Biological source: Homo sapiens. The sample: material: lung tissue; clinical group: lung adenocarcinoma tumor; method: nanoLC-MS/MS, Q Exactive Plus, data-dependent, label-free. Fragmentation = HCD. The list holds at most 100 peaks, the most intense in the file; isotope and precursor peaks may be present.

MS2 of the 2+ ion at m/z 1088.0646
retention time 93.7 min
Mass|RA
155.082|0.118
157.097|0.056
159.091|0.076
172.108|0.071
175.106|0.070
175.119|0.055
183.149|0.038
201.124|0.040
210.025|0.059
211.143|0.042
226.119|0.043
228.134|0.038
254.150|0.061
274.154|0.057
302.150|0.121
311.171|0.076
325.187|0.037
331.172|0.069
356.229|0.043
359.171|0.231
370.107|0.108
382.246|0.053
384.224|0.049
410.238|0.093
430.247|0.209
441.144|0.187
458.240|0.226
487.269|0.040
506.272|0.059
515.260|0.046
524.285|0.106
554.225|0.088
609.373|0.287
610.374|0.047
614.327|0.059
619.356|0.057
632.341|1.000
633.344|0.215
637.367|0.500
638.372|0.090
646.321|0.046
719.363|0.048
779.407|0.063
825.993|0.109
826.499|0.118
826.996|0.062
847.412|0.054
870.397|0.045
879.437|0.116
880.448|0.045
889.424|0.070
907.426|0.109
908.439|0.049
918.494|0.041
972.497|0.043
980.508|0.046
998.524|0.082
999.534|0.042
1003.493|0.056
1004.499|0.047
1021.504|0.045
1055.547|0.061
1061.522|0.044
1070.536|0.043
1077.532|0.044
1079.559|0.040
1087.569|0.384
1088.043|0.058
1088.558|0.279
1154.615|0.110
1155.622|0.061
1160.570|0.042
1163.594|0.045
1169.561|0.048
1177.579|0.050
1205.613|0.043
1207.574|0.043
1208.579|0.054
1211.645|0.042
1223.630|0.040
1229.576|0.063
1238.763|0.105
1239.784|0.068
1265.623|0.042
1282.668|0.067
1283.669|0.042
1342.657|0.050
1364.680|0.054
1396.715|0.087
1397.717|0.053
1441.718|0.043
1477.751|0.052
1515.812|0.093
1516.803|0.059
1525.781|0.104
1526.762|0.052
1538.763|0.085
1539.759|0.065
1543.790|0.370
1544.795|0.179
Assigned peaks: {"175.106": "y2 +GV", "632.341": "y7", "779.407": "y8 +F", "1021.504": "y12", "1177.579": "y14 +GV", "1441.718": "y16 +TY", "1538.763": "y17 +P", "155.082": "b2 +PG", "254.150": "b3 +V", "311.171": "b4 +G", "410.238": "b5 +V", "524.285": "b7 +GG", "637.367": "b8 +I", "998.524": "b11 +PTY", "1055.547": "b12 +G", "1154.615": "b13 +V", "1211.645": "b14 +G", "1282.668": "b15 +A", "1396.715": "b17 +GG", "1543.790": "b18 +F", "157.097": "y2-H2O", "506.272": "b7-H2O", "619.356": "b8-H2O", "980.508": "b11-H2O", "1525.781": "b18-H2O", "382.246": "a5", "609.373": "a8", "1079.559": "parent-NH3²⁺", "183.149": "int IP-CO", "211.143": "int IP", "228.134": "int GGI", "302.150": "int GFP", "325.187": "int GGIP", "359.171": "int GGFP", "458.240": "int PGFGV", "515.260": "int PGFGVG", "610.374": "a8 iso1", "633.344": "y7 iso1", "638.372": "b8 iso1", "999.534": "b11 iso1", "1155.622": "b13 iso1", "1283.669": "b15 iso1", "1397.717": "b17 iso1", "1539.759": "y17 iso1", "1544.795": "b18 iso1"}
Candidate sequences:
  PGVGVGGIPTYGVGAGGFPGFGVGV (very strong, 99%)
Modifications: none
Precursor error: -0.6 ppm
Matched intensity: 57%
Cleavages seen: 15 of 24
Protein match: Elastin (ELN, P15502)
Protein positions: 387-411